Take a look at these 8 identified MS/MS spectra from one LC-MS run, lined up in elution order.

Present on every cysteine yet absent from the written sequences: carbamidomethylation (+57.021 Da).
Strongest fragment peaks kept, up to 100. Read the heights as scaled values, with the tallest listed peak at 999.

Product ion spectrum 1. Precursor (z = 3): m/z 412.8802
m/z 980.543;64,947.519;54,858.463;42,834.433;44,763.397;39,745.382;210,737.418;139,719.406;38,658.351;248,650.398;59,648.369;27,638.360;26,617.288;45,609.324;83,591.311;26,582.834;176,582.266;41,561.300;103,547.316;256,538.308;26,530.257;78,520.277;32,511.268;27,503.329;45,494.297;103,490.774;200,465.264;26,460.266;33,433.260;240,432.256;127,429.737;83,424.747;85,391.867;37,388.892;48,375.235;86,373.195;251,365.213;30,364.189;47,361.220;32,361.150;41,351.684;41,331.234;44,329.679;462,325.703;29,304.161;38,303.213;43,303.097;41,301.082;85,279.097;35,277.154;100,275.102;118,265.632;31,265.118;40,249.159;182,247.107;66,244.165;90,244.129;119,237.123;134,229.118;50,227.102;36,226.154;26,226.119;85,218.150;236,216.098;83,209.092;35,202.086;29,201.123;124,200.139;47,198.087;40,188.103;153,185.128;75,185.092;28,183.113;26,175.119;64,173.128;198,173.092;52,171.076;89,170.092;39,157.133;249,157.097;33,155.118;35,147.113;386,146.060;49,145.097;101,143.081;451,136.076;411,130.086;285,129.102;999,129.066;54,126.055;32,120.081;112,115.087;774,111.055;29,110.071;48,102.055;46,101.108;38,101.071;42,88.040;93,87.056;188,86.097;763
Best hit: NTYLSPEERK
How sure: 99%
Share of listed intensity explained: 43%; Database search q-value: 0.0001; Taxon: Roseburia intestinalis; Residues whose order the peaks leave open: N1-T2
Ions assigned:
mz,ion
86.097,immonium L/I
87.056,a1
101.108,immonium K
102.055,immonium E
129.102,y1-H2O
130.086,y1-NH3
136.076,immonium Y
147.113,y1
188.103,a2
198.087,b2-H2O
216.098,b2
303.213,y2
329.679,y5²⁺
361.150,b3-H2O
364.189,y6-H2O²⁺
373.195,y6²⁺
429.737,y7²⁺
432.256,y3
511.268,y8²⁺
561.300,y4
658.351,y5
745.382,y6
858.463,y7
Further peaks fit a co-eluting peptide: AALDKKDYLAK/3 at m/z 412.57, with b2 143.081, y2 218.150, y3 331.234, y4 494.297, y5 609.324, y6 737.418, y8 980.543

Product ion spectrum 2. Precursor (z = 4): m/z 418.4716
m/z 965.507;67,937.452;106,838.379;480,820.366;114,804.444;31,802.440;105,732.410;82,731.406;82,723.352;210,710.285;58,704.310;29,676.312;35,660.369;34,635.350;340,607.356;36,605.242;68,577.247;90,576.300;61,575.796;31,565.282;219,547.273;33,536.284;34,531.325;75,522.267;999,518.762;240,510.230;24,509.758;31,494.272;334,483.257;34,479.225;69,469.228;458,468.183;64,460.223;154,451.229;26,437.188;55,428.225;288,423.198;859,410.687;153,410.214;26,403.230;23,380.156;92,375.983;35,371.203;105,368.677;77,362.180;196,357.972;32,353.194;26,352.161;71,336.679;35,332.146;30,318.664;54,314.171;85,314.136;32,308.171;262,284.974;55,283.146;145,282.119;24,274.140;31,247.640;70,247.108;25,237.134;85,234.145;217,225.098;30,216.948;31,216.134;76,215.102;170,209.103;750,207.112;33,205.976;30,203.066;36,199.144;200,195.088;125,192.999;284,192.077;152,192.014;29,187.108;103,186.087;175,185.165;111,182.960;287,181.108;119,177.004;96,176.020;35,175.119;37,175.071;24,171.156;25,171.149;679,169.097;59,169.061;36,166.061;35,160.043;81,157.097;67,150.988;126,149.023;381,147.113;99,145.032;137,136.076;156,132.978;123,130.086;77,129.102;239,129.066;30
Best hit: AHVDVIVVDSAHGHSK
How sure: 99%
Share of listed intensity explained: 69%; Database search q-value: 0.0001; Taxon: Roseburia intestinalis; Residues whose order the peaks leave open: A1-H2
Ions assigned:
mz,ion
129.102,y1-H2O
130.086,y1-NH3
147.113,y1
171.149,int VV-CO
175.071,int DS-CO
181.108,a2
187.108,int VD-CO
195.088,int HG
199.144,int VV
203.066,int DS
209.103,b2
215.102,int VD
216.134,y2-H2O
225.098,int HS
234.145,y2
237.134,int HV
274.140,y5-H2O²⁺
282.119,int GHS
283.146,y5²⁺
308.171,b3
314.171,int VDV
318.664,y6²⁺
332.146,int HGH
352.161,int HVD
353.194,y3-H2O
362.180,y7²⁺
371.203,y3
410.214,y4-H2O
410.687,y8-H2O²⁺
423.198,b4
428.225,y4
451.229,int HVDV
460.223,y9-H2O²⁺
469.228,y9²⁺
494.272,a5
509.758,y10-H2O²⁺
518.762,y10²⁺
522.267,b5
547.273,y5-H2O
565.282,y5
607.356,a6
635.350,b6
723.352,y7
820.366,y8-H2O
838.379,y8
937.452,y9

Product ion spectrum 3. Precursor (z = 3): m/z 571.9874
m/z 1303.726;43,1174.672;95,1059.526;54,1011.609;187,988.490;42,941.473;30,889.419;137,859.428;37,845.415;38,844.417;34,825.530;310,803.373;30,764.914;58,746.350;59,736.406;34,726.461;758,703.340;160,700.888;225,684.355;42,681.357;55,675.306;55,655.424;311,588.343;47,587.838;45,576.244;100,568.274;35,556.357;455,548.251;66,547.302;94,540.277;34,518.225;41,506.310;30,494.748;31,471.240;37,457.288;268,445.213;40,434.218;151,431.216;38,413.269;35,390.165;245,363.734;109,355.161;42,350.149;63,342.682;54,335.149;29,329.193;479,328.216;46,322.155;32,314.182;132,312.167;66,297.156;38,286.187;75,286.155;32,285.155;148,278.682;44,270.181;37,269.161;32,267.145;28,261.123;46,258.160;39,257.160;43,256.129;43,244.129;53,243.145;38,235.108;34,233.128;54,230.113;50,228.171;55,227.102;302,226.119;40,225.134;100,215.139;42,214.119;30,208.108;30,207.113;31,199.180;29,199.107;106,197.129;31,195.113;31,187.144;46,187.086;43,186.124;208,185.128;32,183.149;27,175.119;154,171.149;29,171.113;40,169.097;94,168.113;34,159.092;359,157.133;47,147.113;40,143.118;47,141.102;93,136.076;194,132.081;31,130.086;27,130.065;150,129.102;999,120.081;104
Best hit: GKGAPEYWVAVVKPGR
How sure: 99%
Share of listed intensity explained: 68%; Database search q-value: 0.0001; Taxon: Roseburia intestinalis; Residues whose order the peaks leave open: G1-K2, P14-G15
Ions assigned:
mz,ion
136.076,immonium Y
143.118,int VA-CO
159.092,immonium W
168.113,b2-H2O
169.097,b2-NH3
171.113,int VA
175.119,y1
186.124,b2
199.107,int PE-CO
225.134,b3-H2O
226.119,b3-NH3
227.102,int PE
228.171,int VK
243.145,b3
257.160,int KGA
258.160,int WV-CO
270.181,int VAV
278.682,y5²⁺
286.155,int WV
286.187,a4
297.156,b4-NH3
312.167,y3-NH3
314.182,b4
322.155,int YW-CO
328.216,y6²⁺
329.193,y3
350.149,int YW
355.161,int GAPE
363.734,y7²⁺
390.165,int PEY
413.269,y8²⁺
445.213,b8²⁺
457.288,y4
494.748,b9²⁺
506.310,y9²⁺
540.277,b6
556.357,y5
576.244,int PEYW
587.838,y10²⁺
588.343,y10²⁺ iso1
655.424,y6
700.888,y12²⁺
703.340,b7
726.461,y7
736.406,y13²⁺
746.350,int PEYWVA
764.914,y14²⁺
825.530,y8
889.419,b8
988.490,b9
1011.609,y9
1059.526,b10
1174.672,y10
1303.726,y11
Further peaks fit a co-eluting peptide: MAPYIYTER/2 at m/z 572.28, with y4 568.274, y5 681.357, y6 844.417, y7 941.473

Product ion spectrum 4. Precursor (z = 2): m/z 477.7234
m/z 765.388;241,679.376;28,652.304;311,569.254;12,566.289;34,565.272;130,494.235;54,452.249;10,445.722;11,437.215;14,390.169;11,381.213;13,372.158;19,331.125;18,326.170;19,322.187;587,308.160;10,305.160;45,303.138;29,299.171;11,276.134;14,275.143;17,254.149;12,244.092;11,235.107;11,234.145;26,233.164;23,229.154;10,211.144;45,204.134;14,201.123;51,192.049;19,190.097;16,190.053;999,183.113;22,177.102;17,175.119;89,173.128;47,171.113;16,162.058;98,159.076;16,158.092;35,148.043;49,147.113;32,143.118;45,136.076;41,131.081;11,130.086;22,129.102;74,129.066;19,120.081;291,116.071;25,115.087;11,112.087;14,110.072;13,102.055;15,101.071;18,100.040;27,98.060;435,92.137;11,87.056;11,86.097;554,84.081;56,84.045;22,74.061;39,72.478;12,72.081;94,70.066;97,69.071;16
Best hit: (ac)-M(ox)ISAGDFR
How sure: 99%
Share of listed intensity explained: 72%; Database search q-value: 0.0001; Taxon: Roseburia intestinalis; Residues whose order the peaks leave open: none
Ions assigned:
mz,ion
86.097,immonium L/I
101.071,int AG-CO
112.087,immonium R-NH3
120.081,immonium F
129.066,int AG
131.081,int SA-CO
158.092,y1-NH3
159.076,int SA
162.058,a1
173.128,int IS-CO
175.119,y1
183.113,int IS-H2O
190.053,b1
201.123,int IS
244.092,int AGD
275.143,a2
303.138,b2
305.160,y2-NH3
322.187,y2
326.170,b3-CH4SO
331.125,int SAGD
372.158,b3-H2O
390.169,b3
437.215,y3
445.722,precursor-CH4SO²⁺
494.235,y4
565.272,y5
569.254,b6-CH4SO
652.304,y6
765.388,y7

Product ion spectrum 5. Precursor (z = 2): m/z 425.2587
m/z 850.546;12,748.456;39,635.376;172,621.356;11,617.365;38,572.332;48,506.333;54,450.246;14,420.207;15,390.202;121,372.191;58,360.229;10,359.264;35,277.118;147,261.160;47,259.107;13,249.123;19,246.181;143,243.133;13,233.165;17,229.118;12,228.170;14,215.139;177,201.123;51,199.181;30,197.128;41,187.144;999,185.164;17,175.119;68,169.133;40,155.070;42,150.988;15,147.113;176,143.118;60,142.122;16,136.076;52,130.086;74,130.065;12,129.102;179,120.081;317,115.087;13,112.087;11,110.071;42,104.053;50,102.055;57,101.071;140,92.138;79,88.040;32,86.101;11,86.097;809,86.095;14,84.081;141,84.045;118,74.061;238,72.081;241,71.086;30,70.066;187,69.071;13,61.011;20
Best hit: TLEFLVK
How sure: 99%
Share of listed intensity explained: 80%; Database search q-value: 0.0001; Residues whose order the peaks leave open: none
Ions assigned:
mz,ion
72.081,immonium V
74.061,a1
84.045,immonium E-H2O
84.081,immonium K-NH3
86.097,immonium L/I
102.055,immonium E
120.081,immonium F
129.102,y1-H2O
130.086,y1-NH3
147.113,y1
187.144,a2
197.128,b2-H2O
215.139,b2
228.170,y2-H2O
233.165,int FL-CO
243.133,int LE
246.181,y2
249.123,int EF-CO
259.107,int EF-H2O
261.160,int FL
277.118,int EF
359.264,y3
360.229,int FLV
372.191,int LEF-H2O
390.202,int LEF
506.333,y4
617.365,y5-H2O
635.376,y5
748.456,y6

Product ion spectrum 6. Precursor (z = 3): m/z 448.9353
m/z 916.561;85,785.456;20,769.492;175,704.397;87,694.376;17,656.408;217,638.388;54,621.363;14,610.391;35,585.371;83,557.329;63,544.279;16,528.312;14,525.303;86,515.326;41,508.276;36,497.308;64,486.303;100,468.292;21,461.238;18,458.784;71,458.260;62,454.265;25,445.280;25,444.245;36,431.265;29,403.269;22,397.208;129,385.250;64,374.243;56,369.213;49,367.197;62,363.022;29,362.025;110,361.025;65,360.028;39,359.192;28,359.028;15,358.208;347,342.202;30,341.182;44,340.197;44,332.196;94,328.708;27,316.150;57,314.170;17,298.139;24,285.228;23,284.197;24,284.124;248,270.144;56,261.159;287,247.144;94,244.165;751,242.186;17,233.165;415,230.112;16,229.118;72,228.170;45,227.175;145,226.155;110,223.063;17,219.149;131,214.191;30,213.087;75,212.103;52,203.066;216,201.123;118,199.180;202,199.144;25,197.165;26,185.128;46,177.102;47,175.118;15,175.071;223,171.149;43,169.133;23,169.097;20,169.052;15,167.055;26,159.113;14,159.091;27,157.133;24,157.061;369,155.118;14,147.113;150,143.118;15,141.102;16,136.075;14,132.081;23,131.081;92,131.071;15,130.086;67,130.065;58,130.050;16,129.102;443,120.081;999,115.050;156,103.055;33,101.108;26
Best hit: SDILFLAVKPNK
How sure: 99%
Share of listed intensity explained: 43%; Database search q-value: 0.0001; Taxon: Roseburia intestinalis; Residues whose order the peaks leave open: S1-D2
Ions assigned:
mz,ion
101.108,immonium K
120.081,immonium F
129.102,y1-H2O
130.086,y1-NH3
131.081,y2²⁺
147.113,y1
175.071,a2
203.066,b2
284.197,int LAV
298.139,b3-H2O
316.150,b3
328.708,y6²⁺
332.196,int FLA
340.197,y3-H2O
341.182,y3-NH3
342.202,int DIL
358.208,y3
374.243,int ILF
385.250,y7²⁺
431.265,int FLAV
445.280,int LFLA
458.784,y8²⁺
468.292,y4-H2O
486.303,y4
515.326,y9²⁺
585.371,y5
656.408,y6
769.492,y7
916.561,y8
Further peaks fit a co-eluting peptide: KIPDAIFVVDPK/3 at m/z 447.93, with b2 242.186, y2 244.165, y3 359.192, b4 454.265, y4 458.260, b5 525.303, y5 557.329, b6 638.388, y6 704.397, b7 785.456

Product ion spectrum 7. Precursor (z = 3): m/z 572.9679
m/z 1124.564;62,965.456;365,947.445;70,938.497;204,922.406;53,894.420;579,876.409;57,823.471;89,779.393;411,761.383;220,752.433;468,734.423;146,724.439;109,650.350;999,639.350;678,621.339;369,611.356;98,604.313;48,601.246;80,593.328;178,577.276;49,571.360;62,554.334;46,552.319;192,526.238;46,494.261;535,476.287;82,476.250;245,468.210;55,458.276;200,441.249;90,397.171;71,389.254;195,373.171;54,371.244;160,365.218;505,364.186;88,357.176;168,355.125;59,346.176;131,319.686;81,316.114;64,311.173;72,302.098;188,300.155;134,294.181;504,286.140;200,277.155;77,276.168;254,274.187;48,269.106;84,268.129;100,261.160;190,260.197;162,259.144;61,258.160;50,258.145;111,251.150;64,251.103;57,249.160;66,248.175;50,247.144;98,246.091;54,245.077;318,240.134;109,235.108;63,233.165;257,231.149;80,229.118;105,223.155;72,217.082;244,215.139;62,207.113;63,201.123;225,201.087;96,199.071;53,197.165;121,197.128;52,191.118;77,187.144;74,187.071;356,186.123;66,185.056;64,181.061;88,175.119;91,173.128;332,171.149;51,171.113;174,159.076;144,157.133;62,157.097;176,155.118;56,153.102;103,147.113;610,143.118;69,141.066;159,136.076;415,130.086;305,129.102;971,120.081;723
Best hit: KFLYSIADEGVEAFK
How sure: 99%
Share of listed intensity explained: 81%; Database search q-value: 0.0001; Taxon: Roseburia intestinalis; Residues whose order the peaks leave open: K1-F2
Ions assigned:
mz,ion
120.081,immonium F
129.102,y1-H2O
130.086,y1-NH3
136.076,immonium Y
147.113,y1
157.097,int GV
159.076,int AD-CO
173.128,int SI-CO
186.123,b3-H2O²⁺
187.071,int AD
201.087,int EA
201.123,int SI
217.082,int DE-CO
229.118,int VE
233.165,int FL-CO
245.077,int DE
248.175,a2
251.103,int YS
258.160,b2-H2O
259.144,b2-NH3
261.160,int FL
268.129,int EGV-H2O
276.168,b2
277.155,y2-NH3
286.140,int EGV
294.181,y2
300.155,int IAD
302.098,int DEG
311.173,b5-H2O²⁺
316.114,int ADE
346.176,int LYS-H2O
357.176,int GVEA
364.186,int LYS
365.218,y3
371.244,b3-H2O
389.254,b3
476.250,y4-H2O
494.261,y4
552.319,b4
593.328,y5
611.356,a5
621.339,b5-H2O
639.350,b5
650.350,y6
724.439,a6
734.423,b6-H2O
752.433,b6
761.383,y7-H2O
779.393,y7
823.471,b7
876.409,y8-H2O
894.420,y8
938.497,b8
947.445,y9-H2O
965.456,y9
1124.564,b10

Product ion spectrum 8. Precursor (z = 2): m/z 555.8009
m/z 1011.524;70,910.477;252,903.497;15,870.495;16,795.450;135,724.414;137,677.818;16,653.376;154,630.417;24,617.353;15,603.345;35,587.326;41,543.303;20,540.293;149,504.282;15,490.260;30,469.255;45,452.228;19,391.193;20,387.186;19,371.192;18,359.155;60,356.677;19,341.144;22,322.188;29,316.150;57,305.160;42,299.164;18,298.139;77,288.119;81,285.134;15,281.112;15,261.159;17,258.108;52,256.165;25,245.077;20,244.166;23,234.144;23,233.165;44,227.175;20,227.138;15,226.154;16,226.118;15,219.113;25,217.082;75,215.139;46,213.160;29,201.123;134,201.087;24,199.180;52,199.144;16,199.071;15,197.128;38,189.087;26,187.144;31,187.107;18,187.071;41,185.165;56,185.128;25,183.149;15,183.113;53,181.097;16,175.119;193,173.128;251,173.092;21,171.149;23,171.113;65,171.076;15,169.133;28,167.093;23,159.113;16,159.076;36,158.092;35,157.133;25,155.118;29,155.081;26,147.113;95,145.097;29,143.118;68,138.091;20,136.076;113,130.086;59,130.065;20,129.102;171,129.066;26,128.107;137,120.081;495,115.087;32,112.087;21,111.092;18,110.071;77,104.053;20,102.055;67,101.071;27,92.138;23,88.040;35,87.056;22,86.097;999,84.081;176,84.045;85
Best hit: VTDAAIAFFR
How sure: 99%
Share of listed intensity explained: 62%; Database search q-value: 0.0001; Taxon: Roseburia intestinalis; Residues whose order the peaks leave open: none
Ions assigned:
mz,ion
86.097,immonium L/I
88.040,immonium D
112.087,immonium R-NH3
120.081,immonium F
157.133,int AI-CO
158.092,y1-NH3
159.076,int DA-CO
173.128,a2
175.119,y1
183.113,b2-H2O
185.128,int AI
187.071,int DA
189.087,int TD-CO
199.071,int TD-H2O
201.123,b2
217.082,int TD
219.113,int AF
256.165,int AAI
258.108,int DAA
288.119,int TDA
298.139,b3-H2O
305.160,y2-NH3
316.150,b3
322.188,y2
359.155,int TDAA
371.192,int DAAI
387.186,b4
452.228,y3-NH3
469.255,y3
540.293,y4
653.376,y5
724.414,y6
795.450,y7
910.477,y8
1011.524,y9

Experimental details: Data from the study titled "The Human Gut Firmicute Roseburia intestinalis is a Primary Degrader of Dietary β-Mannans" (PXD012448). The sample was taken from Roseburia intestinalis L1-82. The study asks how the gut Firmicute Roseburia intestinalis degrades dietary β-mannans. Cultures grown on YCFA with glucose or acetylated galactoglucomannan (AcGGM) as sole carbon source were compared by label-free proteomics of gel-fractionated proteins. Mid-exponential cultures; bead-beating lysis, TCA precipitation, SDS-PAGE cut into five slices, in-gel tryptic digestion, C18 ZipTip desalting; nanoLC-MS/MS on Q Exactive; MaxQuant label-free quantification. Sample conditions: strain: L1-82; genome: PRJNA30005; medium: YCFA with 0.5% glucose; time: mid-exponential phase. The digestion used trypsin. Peptides were fragmented with HCD and the spectra were recorded on Q Exactive.